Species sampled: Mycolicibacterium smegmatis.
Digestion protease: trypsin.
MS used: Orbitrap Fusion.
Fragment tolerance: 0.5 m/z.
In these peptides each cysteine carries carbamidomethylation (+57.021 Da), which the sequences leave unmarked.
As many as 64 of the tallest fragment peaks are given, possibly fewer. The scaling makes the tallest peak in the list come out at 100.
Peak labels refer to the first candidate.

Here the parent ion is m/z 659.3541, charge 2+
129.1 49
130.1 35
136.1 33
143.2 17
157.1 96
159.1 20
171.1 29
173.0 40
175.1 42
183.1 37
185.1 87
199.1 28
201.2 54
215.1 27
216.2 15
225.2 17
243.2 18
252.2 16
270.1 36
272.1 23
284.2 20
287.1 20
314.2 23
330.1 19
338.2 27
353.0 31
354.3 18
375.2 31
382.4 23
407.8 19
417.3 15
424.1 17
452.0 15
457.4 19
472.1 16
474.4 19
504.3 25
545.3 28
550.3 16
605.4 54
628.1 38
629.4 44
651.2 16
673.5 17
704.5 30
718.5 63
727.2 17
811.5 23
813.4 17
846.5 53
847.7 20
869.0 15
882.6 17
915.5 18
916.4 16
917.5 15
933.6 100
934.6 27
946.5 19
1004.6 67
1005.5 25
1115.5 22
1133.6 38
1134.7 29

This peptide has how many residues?
Number of residues: 12.

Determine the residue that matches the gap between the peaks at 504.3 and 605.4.
The peaks are 101.1 apart, matching threonine (T) with residue mass 101.0.

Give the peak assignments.
933.6 = y8 | 157.1 = a2 | 185.1 = b2 | 1004.6 = y9 | 718.5 = y6 | 605.4 = y5 | 846.5 = y7 | 175.1 = y1 | 1133.6 = y10 | 270.1 = y2-H2O | 375.2 = y3 | 1134.7 = y10 M+1 | 934.6 = y8 M+1 | 1005.5 = y9 M+1 | 504.3 = y4 | 314.2 = b3 | 915.5 = y8-H2O or a9

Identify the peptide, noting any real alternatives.
* LAEASQLTESLR (prob. 99%)

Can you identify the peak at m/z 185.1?
The signal at m/z 185.1 corresponds to b2, namely the first 2 residues (LA), charge 1+.

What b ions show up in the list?
b2 and b3.

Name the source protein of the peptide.
Uncharacterized protein (MSMEI_3860, I7FNN4), residues 162 to 173; number of other genes with the same peptide: 1.